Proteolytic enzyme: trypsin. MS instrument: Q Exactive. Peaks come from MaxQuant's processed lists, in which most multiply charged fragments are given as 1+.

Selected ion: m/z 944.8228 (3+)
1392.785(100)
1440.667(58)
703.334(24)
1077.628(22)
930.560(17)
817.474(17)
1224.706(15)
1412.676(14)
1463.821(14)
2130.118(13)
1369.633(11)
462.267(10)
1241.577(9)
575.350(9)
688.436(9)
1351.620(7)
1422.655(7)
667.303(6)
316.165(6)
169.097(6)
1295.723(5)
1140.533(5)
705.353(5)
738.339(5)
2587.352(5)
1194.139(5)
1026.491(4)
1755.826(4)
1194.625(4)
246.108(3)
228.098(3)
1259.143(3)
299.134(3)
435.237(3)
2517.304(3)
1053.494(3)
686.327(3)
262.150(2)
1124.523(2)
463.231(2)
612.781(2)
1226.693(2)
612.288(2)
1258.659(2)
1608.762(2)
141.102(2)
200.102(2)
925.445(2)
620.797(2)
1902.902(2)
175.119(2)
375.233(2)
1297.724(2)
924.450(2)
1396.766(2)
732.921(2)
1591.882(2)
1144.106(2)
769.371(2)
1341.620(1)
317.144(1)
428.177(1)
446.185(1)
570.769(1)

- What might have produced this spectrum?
  SGTAETRPPENTQAPAFFLELLSLSR, 99%

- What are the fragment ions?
  141.102: internal-AP-CO, 169.097: internal-AP, 175.119: y1, 200.102: internal-QA, 228.098: b3-H2O, 246.108: b3, 262.150: y2, 299.134: b4-H2O, 316.165: internal-PAF, 317.144: b4, 375.233: y3, 428.177: b5-H2O, 446.185: b5, 462.267: y4, 463.231: internal-PAFF, 570.769: b11++, 575.350: y5, 612.288: b12-H2O++, 612.781: b12-NH3++, 667.303: internal-PPENTQ, 688.436: y6, 703.334: b7, 769.371: b15++, 817.474: y7, 930.560: y8, 1026.491: b10, 1077.628: y9, 1140.533: b11, 1194.139: y21++, 1224.706: y10, 1241.577: b12, 1258.659: y22++, 1295.723: y11, 1351.620: b13-H2O, 1369.633: b13, 1392.785: y12, 1412.676: a14, 1422.655: b14-H2O, 1440.667: b14, 1463.821: y13, 1591.882: y14, 1608.762: b16, 1755.826: b17, 1902.902: b18, 2130.118: y19, 2587.352: y23

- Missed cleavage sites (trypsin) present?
  No missed cleavages.

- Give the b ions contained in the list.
  b3, b4, b5, b7, b10, b11, b12, b13, b14, b15, b16, b17 and b18.